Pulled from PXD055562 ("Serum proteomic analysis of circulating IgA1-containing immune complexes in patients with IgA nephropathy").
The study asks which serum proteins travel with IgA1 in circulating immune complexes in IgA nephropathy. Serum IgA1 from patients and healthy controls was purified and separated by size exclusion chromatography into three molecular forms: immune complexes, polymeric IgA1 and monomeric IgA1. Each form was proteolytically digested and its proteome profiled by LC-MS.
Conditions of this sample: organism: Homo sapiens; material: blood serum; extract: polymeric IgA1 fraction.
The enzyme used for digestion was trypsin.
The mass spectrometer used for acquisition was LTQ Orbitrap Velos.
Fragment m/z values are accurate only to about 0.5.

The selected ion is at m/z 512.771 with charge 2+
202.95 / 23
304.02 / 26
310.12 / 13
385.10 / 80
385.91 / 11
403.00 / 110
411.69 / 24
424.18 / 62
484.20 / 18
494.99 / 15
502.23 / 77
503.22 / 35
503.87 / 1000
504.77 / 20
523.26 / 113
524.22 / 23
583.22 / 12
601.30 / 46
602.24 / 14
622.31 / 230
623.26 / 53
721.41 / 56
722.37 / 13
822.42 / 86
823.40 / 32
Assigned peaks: y2 (310.12), y3 (424.18), y4 (523.26), y5 (622.31), y6 (721.41), y7 (822.42), y7 2+ (411.69), b2 (202.95), b3 (304.02), b5 (502.23), b6 (601.30), b4-H2O (385.10), b5-H2O (484.20), b6-H2O (583.22), b4 or y7-H2O 2+ (403.00), parent-H2O 2+ (503.87), b4-H2O 13C (385.91), b5 13C (503.22), y4 13C (524.22), b6 13C (602.24), y5 13C (623.26), y6 13C (722.37), y7 13C (823.40)
Putative IDs: {"SDTVVVNYK": "almost certain"}
Elemental formula: C45H73N11O16
Explained intensity: 98%
Order not fixed by the main ion series: S1-D2, Y8-K9